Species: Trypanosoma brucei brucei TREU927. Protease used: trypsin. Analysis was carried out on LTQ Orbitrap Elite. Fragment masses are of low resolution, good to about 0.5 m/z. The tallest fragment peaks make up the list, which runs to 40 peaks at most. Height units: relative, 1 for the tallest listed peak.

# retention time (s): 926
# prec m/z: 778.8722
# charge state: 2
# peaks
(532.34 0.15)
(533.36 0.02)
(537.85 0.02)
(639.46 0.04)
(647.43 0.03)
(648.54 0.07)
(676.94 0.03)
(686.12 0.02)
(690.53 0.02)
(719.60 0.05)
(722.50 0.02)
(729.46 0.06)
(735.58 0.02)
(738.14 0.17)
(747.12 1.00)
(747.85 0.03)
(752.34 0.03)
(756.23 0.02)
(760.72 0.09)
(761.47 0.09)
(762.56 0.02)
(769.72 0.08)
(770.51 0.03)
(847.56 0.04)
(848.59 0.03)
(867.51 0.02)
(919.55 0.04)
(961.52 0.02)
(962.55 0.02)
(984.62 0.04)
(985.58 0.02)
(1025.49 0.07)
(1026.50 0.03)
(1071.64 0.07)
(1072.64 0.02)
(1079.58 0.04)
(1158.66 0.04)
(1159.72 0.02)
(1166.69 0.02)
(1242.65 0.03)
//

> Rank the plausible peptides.
GGM[Oxidation]HSSHSLDLIMR
How sure: almost certain

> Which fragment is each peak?
532.34 (y4+); 533.36 (y4+ isotope); 647.43 (y5+); 648.54 (y11++); 760.72 (y6+); 847.56 (y7+); 848.59 (y7+ isotope); 984.62 (y8+); 985.58 (y8+ isotope); 1025.49 (b10+); 1026.50 (b10+ isotope); 1071.64 (y9+); 1072.64 (y9+ isotope); 1158.66 (y10+); 1159.72 (y10+ isotope)

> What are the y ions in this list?
y4, y5, y6, y7, y8, y9, y10 and y11.